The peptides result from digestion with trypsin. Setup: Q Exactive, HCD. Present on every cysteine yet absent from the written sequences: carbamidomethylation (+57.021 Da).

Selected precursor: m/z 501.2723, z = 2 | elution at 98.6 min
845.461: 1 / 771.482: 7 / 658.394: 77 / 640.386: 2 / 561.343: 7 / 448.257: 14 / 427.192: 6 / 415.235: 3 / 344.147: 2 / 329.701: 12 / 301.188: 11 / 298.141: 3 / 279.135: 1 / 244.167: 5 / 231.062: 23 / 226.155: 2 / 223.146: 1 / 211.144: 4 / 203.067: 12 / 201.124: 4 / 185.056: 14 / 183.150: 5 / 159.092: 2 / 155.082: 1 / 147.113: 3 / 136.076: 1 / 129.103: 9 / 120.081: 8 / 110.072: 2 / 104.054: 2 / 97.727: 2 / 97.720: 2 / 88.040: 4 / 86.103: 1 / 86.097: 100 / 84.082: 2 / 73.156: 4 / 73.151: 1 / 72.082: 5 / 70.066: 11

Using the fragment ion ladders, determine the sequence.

Neutral mass 1000.530 Da (precursor m/z 501.2723, 2+).

The y ladder begins at 19.018 (water plus a proton) and is read from the C-terminus:
y1 147.113: +128.095 = K
y2 244.167: +97.054 = P
y3 301.188: +57.021 = G
y4 448.257: +147.069 = F
y5 561.343: +113.086 = L/I
y6 658.394: +97.051 = P
y7 771.482: +113.088 = L/I
What is left from the last y ion to MH+: 230.06 = a mass that would fit D + D

b series, read from the N-terminus, starting from a proton (1.007):
b2 231.062: +230.055 = a mass that would fit D + D
b3 344.147: +113.085 = L/I

What the steps support is <230.055>LPLFGPK; they leave the rest open. Any L could be I.

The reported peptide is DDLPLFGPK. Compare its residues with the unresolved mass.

230.055 Da is DD, whose residues add up to 230.054.
The peptide's calculated mass is 1000.523 Da.

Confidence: 0.99
Marked peaks:
mz,ion
70.066,P immonium
84.082,K-NH3 immonium
86.097,L/I immonium
88.040,a_1
120.081,F immonium
129.103,y_1-H2O
147.113,y_1
155.082,int GP
183.150,int LP-CO
203.067,a_2
211.144,int LP
226.155,y_2-H2O
231.062,b_2
244.167,y_2
301.188,y_3
329.701,y_6²⁺
344.147,b_3
415.235,int PLFG
448.257,y_4
561.343,y_5
658.394,y_6
771.482,y_7